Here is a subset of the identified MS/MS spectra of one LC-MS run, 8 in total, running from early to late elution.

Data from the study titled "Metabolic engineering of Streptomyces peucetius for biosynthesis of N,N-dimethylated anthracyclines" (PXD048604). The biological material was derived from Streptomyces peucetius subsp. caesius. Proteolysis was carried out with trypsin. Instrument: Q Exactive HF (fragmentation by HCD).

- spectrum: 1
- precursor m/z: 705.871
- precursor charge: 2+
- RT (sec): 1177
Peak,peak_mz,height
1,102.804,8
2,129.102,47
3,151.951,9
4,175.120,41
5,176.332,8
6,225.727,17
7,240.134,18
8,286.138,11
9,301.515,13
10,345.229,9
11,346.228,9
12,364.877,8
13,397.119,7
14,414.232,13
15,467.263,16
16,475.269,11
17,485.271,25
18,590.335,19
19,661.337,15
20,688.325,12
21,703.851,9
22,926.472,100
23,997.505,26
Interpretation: VGEKAPVSNAAPDR
Probability: 90%
Precursor neutral mass: 1409.727 Da
Fragment annotation: 129.102 = a2, 175.120 = y1, 240.134 = internal AAP, 286.138 = b3, 414.232 = b4, 467.263 = b5-H2O, 485.271 = b5, 926.472 = y9, 997.505 = y10

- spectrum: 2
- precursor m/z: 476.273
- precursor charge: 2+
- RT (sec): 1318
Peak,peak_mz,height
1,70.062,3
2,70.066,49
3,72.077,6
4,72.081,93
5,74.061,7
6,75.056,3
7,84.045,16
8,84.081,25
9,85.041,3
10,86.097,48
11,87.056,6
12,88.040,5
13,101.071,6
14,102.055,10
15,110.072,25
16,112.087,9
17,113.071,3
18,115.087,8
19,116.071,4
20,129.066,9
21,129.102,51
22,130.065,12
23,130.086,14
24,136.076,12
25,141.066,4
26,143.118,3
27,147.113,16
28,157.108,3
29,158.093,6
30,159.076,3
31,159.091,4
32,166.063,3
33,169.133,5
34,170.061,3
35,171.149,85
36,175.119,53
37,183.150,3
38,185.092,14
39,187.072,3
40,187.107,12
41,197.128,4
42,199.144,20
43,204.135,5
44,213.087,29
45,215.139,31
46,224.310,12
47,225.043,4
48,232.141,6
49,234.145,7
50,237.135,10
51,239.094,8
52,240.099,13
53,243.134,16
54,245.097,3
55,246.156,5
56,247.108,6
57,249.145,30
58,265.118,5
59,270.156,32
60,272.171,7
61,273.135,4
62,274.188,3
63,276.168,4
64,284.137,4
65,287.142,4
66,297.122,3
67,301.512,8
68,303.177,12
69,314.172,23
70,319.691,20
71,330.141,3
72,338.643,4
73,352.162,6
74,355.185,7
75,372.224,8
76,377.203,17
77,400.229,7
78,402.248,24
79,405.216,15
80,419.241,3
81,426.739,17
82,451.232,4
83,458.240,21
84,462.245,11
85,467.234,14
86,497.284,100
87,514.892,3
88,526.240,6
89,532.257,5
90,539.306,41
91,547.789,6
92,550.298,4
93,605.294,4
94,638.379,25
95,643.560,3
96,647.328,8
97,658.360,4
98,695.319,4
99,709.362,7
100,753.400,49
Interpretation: VVDVHVQR
Probability: 99%
Precursor neutral mass: 950.531 Da
Fragment annotation: 72.081 = imm(V), 84.045 = imm(Q-NH3), 88.040 = imm(D), 101.071 = imm(Q), 110.072 = imm(H), 112.087 = imm(R-NH3), 157.108 = y1-H2O, 158.093 = y1-NH3, 171.149 = a2, 175.119 = y1, 199.144 = b2, 270.156 = y4++, 303.177 = y2, 314.172 = b3, 319.691 = y5++, 352.162 = internal DVH, 377.203 = y6++, 402.248 = y3, 426.739 = y7++, 451.232 = internal VDVH, 539.306 = y4, 550.298 = b5, 638.379 = y5, 753.400 = y6

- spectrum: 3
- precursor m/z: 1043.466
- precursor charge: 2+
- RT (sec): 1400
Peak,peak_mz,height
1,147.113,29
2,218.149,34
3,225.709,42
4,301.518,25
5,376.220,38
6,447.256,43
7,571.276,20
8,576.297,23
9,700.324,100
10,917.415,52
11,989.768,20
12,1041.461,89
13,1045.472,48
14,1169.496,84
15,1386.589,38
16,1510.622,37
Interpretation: RDEVAEPEDGAPEDEAGTAK
Probability: 90%
Precursor neutral mass: 2084.917 Da
Fragment annotation: 147.113 = y1, 218.149 = y2, 376.220 = y4, 447.256 = y5, 571.276 = b5, 576.297 = y6, 700.324 = b6, 917.415 = y9, 1041.461 = b9, 1045.472 = y11, 1169.496 = b11, 1386.589 = y14, 1510.622 = b14

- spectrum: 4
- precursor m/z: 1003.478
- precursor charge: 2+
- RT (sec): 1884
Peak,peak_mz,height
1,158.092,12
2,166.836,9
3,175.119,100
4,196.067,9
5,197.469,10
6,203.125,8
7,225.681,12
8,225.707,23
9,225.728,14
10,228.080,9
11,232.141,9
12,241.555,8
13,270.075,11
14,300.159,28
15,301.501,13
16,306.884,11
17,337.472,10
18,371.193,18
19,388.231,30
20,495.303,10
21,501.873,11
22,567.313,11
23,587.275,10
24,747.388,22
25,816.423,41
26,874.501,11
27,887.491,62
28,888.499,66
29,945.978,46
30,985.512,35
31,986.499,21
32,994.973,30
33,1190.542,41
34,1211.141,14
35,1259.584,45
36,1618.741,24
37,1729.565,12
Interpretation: DAIAYGRPGSSDAEVEAAAR
Probability: 90%
Precursor neutral mass: 2004.941 Da
Fragment annotation: 158.092 = y1-NH3, 175.119 = y1, 300.159 = b3, 371.193 = b4, 388.231 = y4, 747.388 = b7, 816.423 = y8, 945.978 = y19++, 994.973 = p-NH3++, 1190.542 = b12, 1259.584 = y13, 1618.741 = b16

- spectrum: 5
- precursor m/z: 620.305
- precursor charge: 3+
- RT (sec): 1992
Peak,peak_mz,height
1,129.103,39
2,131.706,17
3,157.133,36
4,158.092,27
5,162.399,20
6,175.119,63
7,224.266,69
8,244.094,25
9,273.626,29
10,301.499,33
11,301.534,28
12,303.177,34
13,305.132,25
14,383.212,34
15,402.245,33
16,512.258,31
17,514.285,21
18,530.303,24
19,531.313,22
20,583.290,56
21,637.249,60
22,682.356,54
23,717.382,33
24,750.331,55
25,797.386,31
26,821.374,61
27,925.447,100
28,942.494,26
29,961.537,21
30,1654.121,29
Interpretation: HANPC[Carbamidomethyl]GIAIGADVAEAHR
Probability: 99%
Precursor neutral mass: 1857.893 Da
Fragment annotation: 158.092 = y1-NH3, 175.119 = y1, 244.094 = internal GAD, 305.132 = b3-H2O, 383.212 = y3, 512.258 = y4, 583.290 = y5, 637.249 = b6, 682.356 = y6, 750.331 = b7, 797.386 = y7, 821.374 = b8, 925.447 = y9

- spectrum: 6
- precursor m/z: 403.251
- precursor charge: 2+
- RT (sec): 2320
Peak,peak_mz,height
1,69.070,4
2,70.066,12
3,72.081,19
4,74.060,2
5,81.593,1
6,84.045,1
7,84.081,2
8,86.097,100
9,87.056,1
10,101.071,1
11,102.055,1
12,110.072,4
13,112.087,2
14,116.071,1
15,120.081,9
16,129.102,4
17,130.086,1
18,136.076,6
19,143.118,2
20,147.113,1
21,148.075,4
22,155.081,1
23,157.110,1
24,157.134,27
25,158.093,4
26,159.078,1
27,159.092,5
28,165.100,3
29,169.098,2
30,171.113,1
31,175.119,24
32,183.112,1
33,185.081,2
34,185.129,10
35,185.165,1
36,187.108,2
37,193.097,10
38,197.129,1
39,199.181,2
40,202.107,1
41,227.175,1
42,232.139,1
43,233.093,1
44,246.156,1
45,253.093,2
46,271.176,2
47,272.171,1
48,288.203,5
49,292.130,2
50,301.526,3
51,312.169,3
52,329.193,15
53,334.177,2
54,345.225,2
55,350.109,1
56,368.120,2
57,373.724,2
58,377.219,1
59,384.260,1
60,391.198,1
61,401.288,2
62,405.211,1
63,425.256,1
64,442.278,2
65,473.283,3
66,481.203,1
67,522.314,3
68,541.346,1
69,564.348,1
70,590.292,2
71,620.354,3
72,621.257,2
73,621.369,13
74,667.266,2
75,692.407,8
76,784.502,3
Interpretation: IAGYLLR
Probability: 90%
Lower-ranked matches: LAGYLLR (confidence 10%)
Precursor neutral mass: 804.487 Da
Fragment annotation (best match): 86.097 = imm(L/I), 112.087 = imm(R-NH3), 136.076 = imm(Y), 157.134 = a2, 158.093 = y1-NH3, 175.119 = y1, 185.129 = b2, 199.181 = internal LL-CO, 227.175 = internal LL, 271.176 = y2-NH3, 288.203 = y2, 292.130 = internal AGY, 334.177 = internal GYL, 377.219 = a4, 384.260 = y3-NH3, 401.288 = y3, 405.211 = b4, 564.348 = y4, 621.369 = y5, 692.407 = y6
Probably mixed in: HDDLADVIPGR, 3+, precursor 403.21. Ions: 232.139 = y2, 253.093 = b2, 329.193 = y3, 368.120 = b3, 442.278 = y4, 481.203 = b4, 541.346 = y5, 667.266 = b6

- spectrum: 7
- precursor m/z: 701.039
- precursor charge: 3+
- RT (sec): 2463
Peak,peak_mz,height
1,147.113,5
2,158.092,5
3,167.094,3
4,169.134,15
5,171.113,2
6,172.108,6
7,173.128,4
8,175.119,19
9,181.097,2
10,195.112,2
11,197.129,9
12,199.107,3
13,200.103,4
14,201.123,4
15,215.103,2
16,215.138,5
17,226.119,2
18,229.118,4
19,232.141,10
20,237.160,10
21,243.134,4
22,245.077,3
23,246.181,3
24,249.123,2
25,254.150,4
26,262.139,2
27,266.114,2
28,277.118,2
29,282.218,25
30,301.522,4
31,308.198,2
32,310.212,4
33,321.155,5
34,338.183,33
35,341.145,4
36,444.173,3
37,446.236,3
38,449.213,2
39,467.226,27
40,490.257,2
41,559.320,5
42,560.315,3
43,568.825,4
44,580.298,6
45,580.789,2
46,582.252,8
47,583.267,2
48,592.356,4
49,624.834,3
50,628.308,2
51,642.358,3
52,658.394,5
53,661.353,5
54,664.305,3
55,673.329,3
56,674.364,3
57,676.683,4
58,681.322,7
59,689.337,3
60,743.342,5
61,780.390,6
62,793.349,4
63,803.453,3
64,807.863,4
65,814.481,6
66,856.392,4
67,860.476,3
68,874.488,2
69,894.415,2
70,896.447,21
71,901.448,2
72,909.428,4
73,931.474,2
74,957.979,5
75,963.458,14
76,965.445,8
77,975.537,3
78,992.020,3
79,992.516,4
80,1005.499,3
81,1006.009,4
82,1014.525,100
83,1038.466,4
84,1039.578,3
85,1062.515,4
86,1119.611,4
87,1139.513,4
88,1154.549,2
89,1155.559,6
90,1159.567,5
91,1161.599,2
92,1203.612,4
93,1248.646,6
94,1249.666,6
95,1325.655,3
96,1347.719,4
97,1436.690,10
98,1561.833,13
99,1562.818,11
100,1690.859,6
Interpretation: FEGPPTHGAAPPQGVVLVDGR
Probability: 90%
Precursor neutral mass: 2100.095 Da
Fragment annotation: 158.092 = y1-NH3, 175.119 = y1, 232.141 = y2, 249.123 = a2, 277.118 = b2, 446.236 = y4, 559.320 = y5, 560.315 = y11-NH3++, 568.825 = y11++, 658.394 = y6, 664.305 = b14-NH3++, 814.481 = y8, 894.415 = b9, 965.445 = b10, 1039.578 = y10, 1062.515 = b11, 1119.611 = y11-NH3, 1159.567 = b12

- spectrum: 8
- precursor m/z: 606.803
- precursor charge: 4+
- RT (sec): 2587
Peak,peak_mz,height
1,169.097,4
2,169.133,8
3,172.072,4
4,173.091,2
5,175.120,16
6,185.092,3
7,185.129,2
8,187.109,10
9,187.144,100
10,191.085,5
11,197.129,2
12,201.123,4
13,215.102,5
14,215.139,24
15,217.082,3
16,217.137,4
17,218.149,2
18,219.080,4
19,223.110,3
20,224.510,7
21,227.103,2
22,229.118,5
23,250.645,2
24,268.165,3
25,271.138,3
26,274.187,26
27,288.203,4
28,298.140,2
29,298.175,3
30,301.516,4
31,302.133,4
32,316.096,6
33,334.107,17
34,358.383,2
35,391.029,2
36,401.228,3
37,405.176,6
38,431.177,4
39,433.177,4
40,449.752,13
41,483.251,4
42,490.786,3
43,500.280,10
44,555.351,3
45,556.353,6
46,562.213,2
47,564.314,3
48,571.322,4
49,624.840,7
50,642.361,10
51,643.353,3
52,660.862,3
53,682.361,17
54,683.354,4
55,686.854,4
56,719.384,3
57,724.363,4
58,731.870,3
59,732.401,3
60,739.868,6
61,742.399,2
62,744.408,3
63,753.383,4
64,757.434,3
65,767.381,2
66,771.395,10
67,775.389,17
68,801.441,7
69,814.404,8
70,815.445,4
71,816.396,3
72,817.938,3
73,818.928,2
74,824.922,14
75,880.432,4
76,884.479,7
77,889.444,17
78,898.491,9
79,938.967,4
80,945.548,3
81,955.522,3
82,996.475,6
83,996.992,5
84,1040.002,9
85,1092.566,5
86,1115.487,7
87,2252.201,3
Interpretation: TLMSDVEVADDRHAIEAAPEVR
Probability: 99%
Precursor neutral mass: 2423.183 Da
Fragment annotation: 169.097 = internal AP, 175.120 = y1, 185.129 = internal AI, 187.109 = internal DV-CO, 187.144 = a2, 191.085 = internal MS-CO, 197.129 = b2-H2O, 201.123 = internal VE-CO, 215.102 = internal DV, 215.139 = b2, 219.080 = internal MS, 227.103 = internal PE, 229.118 = internal VE, 250.645 = y4++, 274.187 = y2, 298.140 = internal APE, 302.133 = internal SDV, 316.096 = internal MSD-H2O, 334.107 = internal MSD, 431.177 = internal SDVE, 433.177 = internal MSDV, 483.251 = y4-NH3, 500.280 = y4, 571.322 = y5, 624.840 = y11++, 642.361 = y6, 682.361 = y12++, 739.868 = y13++, 753.383 = y7-H2O, 771.395 = y7, 775.389 = y14++, 816.396 = y15-NH3++, 824.922 = y15++, 880.432 = y16-H2O++, 884.479 = y8, 889.444 = y16++, 938.967 = y17++, 955.522 = y9, 996.475 = y18++, 1040.002 = y19++, 1092.566 = y10